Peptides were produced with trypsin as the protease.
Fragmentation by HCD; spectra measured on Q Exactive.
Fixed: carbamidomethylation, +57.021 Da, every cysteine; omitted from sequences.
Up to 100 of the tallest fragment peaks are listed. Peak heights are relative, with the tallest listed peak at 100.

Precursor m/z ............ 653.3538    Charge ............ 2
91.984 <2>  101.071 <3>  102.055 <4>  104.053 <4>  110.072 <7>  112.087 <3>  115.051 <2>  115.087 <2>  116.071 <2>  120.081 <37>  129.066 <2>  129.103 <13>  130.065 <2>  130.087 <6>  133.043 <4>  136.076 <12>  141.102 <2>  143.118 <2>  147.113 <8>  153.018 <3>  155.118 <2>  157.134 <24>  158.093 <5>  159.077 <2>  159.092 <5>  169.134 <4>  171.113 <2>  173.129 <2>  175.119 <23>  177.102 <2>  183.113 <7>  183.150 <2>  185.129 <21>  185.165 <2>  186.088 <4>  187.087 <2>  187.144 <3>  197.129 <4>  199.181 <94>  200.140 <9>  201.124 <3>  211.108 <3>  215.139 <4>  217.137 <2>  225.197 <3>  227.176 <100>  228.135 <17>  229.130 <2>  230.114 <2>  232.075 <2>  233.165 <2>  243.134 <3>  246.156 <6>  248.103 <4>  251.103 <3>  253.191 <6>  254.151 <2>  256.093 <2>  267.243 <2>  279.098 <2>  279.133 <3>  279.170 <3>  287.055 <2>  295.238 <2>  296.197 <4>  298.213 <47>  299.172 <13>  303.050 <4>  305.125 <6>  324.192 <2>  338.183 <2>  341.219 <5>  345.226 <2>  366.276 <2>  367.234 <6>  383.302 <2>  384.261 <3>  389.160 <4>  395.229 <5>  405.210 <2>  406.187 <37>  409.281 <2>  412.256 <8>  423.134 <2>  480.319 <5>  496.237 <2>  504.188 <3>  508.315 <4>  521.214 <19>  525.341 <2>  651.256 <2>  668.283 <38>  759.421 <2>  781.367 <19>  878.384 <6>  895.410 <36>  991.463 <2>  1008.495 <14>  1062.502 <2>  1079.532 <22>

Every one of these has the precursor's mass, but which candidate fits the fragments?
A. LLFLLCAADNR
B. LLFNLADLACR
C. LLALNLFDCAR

Best fit: C

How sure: high
Interpreted peaks: y1 175.119, y2 246.156, y3 406.187, y4 521.214, y5 668.283, y6 781.367, y7 895.410, y8 1008.495, y9 1079.532, b2 227.176, b3 298.213, b5 525.341, y1-NH3 158.093, y2-NH3 229.130, y3-NH3 389.160, y4-NH3 504.188, y5-NH3 651.256, y7-NH3 878.384, y8-NH3 991.463, y8-NH3^2+ 496.237, y9-NH3 1062.502, b5-NH3 508.315, a2 199.181, internal-LA-CO 157.134, internal-LA 185.129, internal-LN-CO 200.140, internal-LN 228.135, internal-CA 232.075, internal-ALN 299.172, internal-LNL 341.219, internal-LALN 412.256, internal-FDC 423.134, immonium R-NH3 112.087, immonium F 120.081, immonium C(cam) 133.043